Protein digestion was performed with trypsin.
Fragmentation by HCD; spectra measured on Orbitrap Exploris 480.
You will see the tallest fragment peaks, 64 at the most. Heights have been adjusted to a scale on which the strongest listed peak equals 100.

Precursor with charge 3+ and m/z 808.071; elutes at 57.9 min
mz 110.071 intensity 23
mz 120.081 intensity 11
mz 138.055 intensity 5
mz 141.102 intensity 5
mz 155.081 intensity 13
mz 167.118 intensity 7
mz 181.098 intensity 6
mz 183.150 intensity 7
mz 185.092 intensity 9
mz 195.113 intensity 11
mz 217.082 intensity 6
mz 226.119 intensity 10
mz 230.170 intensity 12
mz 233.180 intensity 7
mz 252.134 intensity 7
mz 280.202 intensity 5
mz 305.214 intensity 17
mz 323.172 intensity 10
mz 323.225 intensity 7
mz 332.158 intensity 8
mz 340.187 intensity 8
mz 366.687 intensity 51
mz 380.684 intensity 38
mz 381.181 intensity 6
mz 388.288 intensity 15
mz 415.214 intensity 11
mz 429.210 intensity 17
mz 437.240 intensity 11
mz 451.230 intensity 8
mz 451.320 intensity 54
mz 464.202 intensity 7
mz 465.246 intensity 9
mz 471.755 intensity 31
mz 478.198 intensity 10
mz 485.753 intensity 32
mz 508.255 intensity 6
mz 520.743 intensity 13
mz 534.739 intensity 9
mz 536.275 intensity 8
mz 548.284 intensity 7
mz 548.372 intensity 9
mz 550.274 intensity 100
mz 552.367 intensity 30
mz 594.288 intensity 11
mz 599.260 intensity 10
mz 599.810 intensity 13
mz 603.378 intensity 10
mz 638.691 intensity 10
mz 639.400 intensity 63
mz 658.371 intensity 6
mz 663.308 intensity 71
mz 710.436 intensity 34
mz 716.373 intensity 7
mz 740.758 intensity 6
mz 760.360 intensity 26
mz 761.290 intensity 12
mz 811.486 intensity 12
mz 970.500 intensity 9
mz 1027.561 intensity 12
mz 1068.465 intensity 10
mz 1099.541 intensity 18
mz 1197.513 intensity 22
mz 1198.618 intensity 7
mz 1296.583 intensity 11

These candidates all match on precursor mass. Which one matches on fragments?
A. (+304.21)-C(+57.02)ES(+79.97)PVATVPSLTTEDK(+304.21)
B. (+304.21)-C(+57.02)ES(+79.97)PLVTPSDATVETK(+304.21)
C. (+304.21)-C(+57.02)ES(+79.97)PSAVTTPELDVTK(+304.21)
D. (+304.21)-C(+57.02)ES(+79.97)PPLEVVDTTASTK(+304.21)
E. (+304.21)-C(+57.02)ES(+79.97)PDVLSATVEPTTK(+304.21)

Answer D: (+304.21)-C(+57.02)ES(+79.97)PPLEVVDTTASTK(+304.21). Looking at matched b and y ions, we get 4 for A, 5 for B, 5 for C, 12 for D and 5 for E.

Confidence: 99%
Assignments:
305.214 → intact tag
340.187 → PLE internal
437.240 → PPLE internal
451.320 → y1
465.246 → b1
552.367 → y2
594.288 → b2
639.400 → y3
663.308 → b3-H3PO4
710.436 → y4
760.360 → b4-H3PO4
761.290 → b3
811.486 → y5
970.500 → b6-H3PO4
1027.561 → y7
1068.465 → b6
1099.541 → b7-H3PO4
1197.513 → b7
1198.618 → b8-H3PO4
1296.583 → b8